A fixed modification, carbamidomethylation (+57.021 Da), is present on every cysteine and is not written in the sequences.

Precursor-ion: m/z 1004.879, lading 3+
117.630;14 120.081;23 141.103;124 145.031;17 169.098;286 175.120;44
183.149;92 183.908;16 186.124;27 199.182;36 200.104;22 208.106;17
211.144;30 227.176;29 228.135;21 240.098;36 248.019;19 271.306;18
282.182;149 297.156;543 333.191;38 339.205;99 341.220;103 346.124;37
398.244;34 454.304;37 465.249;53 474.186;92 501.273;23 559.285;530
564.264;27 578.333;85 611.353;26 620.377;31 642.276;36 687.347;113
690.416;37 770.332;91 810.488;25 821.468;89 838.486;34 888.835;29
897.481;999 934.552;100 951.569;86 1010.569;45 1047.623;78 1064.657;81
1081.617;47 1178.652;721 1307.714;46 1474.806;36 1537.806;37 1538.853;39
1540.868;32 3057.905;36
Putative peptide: IINLGPVMLISEEQPAQPALPIQPEGTR isolated at M+1
P(correct): 0.65
Other contenders: IINLGPVMLISEEQ[+0.9840]PAQPALPIQPEGTR 0.15; IINLGPVMLISEEQPAQ[+0.9840]PALPIQPEGTR 0.05
Source protein: Type 2 phosphatidylinositol 4,5-bisphosphate 4-phosphatase (PIP4P2, Q8N4L2); Organism: Homo sapiens; Measured neutral mass: 3011.615 Da (M+1 peak)
Ion assignments under the best match: int. PA-CO 141.103, int. PA 169.098, y1 175.120, int. LP-CO 183.149, a2 199.182, int. AQ 200.104, int. LP 211.144, b2 227.176, int. IN 228.135, int. PAL 282.182, int. QPA 297.156, y3 333.191, int. PIQ 339.205, b3 341.220, int. SEE 346.124, int. INLG 398.244, b4 454.304, int. PAQPA 465.249, int. SEEQ 474.186, y5 559.285, int. PAQPAL 578.333, int. PALPIQ 620.377, y6 687.347, b7-NH3 690.416, a8 810.488, b8-NH3 821.468, b8 838.486, y8 897.481, b9-NH3 934.552, b9 951.569, y9 1010.569, b10-NH3 1047.623, b10 1064.657, y10 1081.617, y11 1178.652, y14 1474.806

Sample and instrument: Source organism: Homo sapiens. The protease here was trypsin. Fragmentation used: HCD.